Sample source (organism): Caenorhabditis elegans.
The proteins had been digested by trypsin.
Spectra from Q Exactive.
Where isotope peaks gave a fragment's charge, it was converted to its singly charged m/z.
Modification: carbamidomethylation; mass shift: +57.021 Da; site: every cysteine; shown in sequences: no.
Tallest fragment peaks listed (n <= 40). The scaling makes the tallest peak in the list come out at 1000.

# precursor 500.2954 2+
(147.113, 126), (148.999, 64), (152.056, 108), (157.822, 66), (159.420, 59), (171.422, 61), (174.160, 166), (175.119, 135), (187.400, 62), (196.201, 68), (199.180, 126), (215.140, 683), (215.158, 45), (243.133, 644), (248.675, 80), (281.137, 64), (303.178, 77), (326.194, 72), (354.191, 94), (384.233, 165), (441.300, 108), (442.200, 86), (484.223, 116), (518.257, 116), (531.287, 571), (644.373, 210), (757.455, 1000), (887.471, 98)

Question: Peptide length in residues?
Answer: It contains 8 residues.

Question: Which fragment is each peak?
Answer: 175.119 = y1 +R, 303.178 = y2 +Q, 531.287 = y4 +VE, 644.373 = y5 +I, 757.455 = y6 +L, 243.133 = b2 +IE, 215.140 = a2

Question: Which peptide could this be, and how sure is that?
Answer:
  IELIVEQR [confident, 98%]

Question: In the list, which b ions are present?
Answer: b2.